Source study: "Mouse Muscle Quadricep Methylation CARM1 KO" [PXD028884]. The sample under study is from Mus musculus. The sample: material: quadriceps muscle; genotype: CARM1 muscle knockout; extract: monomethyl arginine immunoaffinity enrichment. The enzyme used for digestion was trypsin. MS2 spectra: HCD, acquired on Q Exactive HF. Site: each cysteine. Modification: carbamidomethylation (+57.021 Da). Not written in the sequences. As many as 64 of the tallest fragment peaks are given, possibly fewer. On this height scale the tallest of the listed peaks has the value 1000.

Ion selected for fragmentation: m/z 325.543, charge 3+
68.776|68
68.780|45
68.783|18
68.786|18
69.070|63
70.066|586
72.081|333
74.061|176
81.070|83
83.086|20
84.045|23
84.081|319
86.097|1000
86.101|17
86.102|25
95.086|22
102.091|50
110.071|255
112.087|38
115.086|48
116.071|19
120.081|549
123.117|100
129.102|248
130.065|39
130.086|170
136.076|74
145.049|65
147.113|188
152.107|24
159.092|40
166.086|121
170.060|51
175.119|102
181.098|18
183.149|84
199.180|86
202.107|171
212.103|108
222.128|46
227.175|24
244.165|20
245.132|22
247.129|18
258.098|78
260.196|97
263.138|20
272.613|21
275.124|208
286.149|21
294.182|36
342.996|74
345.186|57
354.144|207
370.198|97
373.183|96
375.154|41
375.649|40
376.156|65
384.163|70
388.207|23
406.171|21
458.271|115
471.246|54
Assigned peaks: 147.11 -> y(1) +K; 74.06 -> y(1)(2+); 260.20 -> y(2) +L; 275.12 -> b(2) +HH; 388.21 -> b(3) +L; 245.13 -> b(4)(2+) +T; 129.10 -> y(1)-H2O; 130.09 -> y(1)-NH3; 370.20 -> b(3)-H2O; 471.25 -> b(4)-H2O; 247.13 -> a(2); 84.08 -> immonium K-NH3; 86.10 -> immonium L/I; 110.07 -> immonium H
Candidate: HHLTLLLK - 99%
Chemical formula: C46H79N13O10 | Calculated mass: 973.6073 Da | Intensity explained: 41% | Bonds covered: 5 of 7 | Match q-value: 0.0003 | From protein: Nuclear receptor-binding protein (Nrbp1, Q99J45) | Organism: Mus musculus | Stretches of unproven order: none